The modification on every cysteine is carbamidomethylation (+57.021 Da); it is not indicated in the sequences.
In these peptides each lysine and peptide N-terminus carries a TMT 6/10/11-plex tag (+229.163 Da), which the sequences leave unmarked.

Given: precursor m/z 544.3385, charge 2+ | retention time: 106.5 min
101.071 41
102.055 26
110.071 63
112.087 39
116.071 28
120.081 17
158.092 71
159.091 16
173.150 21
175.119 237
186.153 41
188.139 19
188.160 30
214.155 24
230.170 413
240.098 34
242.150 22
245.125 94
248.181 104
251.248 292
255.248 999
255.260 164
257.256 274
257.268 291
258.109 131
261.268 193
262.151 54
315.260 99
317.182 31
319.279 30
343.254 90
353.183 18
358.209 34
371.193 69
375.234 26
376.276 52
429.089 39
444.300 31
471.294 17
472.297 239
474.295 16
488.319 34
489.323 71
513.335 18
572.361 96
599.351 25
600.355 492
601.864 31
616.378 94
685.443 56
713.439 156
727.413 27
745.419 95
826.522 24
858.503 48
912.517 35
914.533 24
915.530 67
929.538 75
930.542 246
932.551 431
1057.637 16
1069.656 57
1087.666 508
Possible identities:
#1 IQ[+0.9840]QILSR, probability 0.99
Mass error: +2.2 ppm
Bond coverage: 6 of 6
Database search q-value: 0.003
Protein match: allantoinase (A0A3Q2G0D7)
Residues: 33-39
Neutral mass: 1086.662 Da
Matched peaks: y1 +R 175.12, y2 +S 262.15, y3 +L 375.23, y4 +I 488.32, y5 +Q 616.38, y6 +Q[+0.9840] 745.42, b1 +I 343.25, b2 +Q[+0.9840] 472.30, b3 +Q 600.36, b4 +I 713.44, b5 +L 826.52, y1-NH3 158.09, y2-NH3 245.13, y3-NH3 358.21, y4-NH3 471.29, y5-NH3 599.35, y6-H2O 727.41, a1 315.26, a2 444.30, a3 572.36, a4 685.44, precursor 1087.67, Q[+0.9840]QI internal 371.19, imm(Q) 101.07, imm(R-NH3) 112.09, tag ion 230.17

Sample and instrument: The sample was taken from Cyprinodon variegatus. The protein sample was treated with trypsin for digestion. The mass spectrometer was LTQ Orbitrap Elite.